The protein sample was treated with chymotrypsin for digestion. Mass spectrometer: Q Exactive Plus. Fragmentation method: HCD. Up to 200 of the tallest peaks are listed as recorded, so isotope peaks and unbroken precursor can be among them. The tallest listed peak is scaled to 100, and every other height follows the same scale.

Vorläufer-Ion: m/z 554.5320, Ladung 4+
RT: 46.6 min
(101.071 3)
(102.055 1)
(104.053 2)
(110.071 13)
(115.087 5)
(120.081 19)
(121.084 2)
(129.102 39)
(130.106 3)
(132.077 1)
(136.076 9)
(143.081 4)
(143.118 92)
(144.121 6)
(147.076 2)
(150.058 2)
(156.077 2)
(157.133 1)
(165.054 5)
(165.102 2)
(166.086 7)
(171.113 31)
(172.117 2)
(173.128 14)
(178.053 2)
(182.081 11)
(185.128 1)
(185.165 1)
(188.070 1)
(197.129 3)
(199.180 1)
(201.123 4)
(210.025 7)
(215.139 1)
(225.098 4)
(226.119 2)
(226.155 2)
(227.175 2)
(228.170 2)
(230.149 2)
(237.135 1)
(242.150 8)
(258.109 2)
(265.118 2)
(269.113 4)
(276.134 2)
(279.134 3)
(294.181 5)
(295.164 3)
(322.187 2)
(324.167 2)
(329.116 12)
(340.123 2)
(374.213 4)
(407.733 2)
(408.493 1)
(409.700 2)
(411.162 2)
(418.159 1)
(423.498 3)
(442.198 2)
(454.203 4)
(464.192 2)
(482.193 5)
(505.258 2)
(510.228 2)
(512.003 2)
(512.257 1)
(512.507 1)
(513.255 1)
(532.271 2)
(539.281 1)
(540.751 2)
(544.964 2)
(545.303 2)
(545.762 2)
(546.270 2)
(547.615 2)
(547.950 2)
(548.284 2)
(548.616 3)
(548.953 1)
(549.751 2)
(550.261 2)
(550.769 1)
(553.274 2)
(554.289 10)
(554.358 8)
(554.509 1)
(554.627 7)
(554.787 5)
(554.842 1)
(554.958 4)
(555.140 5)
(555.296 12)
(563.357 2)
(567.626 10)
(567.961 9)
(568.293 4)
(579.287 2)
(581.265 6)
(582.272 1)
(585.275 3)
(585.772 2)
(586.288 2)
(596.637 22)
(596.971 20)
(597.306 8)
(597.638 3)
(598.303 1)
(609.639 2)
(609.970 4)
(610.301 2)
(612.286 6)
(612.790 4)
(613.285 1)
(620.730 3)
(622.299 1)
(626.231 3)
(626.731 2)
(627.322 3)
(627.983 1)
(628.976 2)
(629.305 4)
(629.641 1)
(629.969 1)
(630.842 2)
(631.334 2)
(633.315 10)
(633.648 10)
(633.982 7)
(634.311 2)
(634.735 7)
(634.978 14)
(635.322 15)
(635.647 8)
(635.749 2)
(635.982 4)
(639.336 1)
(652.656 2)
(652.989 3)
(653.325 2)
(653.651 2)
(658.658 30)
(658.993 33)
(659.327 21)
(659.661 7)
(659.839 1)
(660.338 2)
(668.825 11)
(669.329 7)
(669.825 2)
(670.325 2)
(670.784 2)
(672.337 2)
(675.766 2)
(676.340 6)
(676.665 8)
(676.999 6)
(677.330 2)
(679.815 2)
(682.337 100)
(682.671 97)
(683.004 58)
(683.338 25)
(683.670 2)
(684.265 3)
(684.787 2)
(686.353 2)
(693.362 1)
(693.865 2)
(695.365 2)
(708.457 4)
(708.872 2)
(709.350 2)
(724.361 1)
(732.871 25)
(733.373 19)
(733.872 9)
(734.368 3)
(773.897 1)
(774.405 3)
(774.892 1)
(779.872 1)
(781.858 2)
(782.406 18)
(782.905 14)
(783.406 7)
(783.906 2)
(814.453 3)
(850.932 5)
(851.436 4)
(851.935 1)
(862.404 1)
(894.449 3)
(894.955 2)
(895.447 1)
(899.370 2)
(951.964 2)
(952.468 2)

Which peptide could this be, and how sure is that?
GLAADSHVKIC(cam)QRAEGAERF
Assignment confidence: 0.99

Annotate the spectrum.
101.071 → immonium Q
102.055 → immonium E
110.071 → immonium H
115.087 → int. AA-CO
120.081 → immonium F
121.084 → immonium F M+1
143.081 → int. AA
143.118 → a2+
144.121 → a2+ M+1
157.133 → int. LA-CO
166.086 → y1+
171.113 → b2+
172.117 → b2+ M+1
185.128 → int. LA
225.098 → int. SH
226.119 → y3++
228.170 → int. VK
237.135 → int. HV
242.150 → b3+
258.109 → int. AAD
322.187 → y2+
324.167 → int. SHV
340.123 → int. DSH
411.162 → int. ADSH
512.003 → y18++++
512.257 → y18++++ M+1
512.507 → y18++++ M+2
532.271 → y9++
567.626 → y14+++
567.961 → y14+++ M+1
568.293 → y14+++ M+2
579.287 → y5+
596.637 → y15+++
596.971 → y15+++ M+1
597.306 → y15+++ M+2
597.638 → y15+++ M+3
612.286 → y10++
612.790 → y10++ M+1
634.978 → y16+++
658.658 → y17+++
658.993 → y17+++ M+1
659.327 → y17+++ M+2
659.661 → y17+++ M+3
668.825 → y11++
669.329 → y11++ M+1
669.825 → y11++ M+2
670.325 → y11++ M+3
682.337 → y18+++
682.671 → y18+++ M+1
683.004 → y18+++ M+2
683.338 → y18+++ M+3
724.361 → y12-NH3++
732.871 → y12++
733.373 → y12++ M+1
733.872 → y12++ M+2
734.368 → y12++ M+3
773.897 → y13-NH3++
774.405 → y13-NH3++ M+1
782.406 → y13++
782.905 → y13++ M+1
783.406 → y13++ M+2
783.906 → y13++ M+3
850.932 → y14++
851.436 → y14++ M+1
851.935 → y14++ M+2
894.449 → y15++
894.955 → y15++ M+1
951.964 → y16++
952.468 → y16++ M+1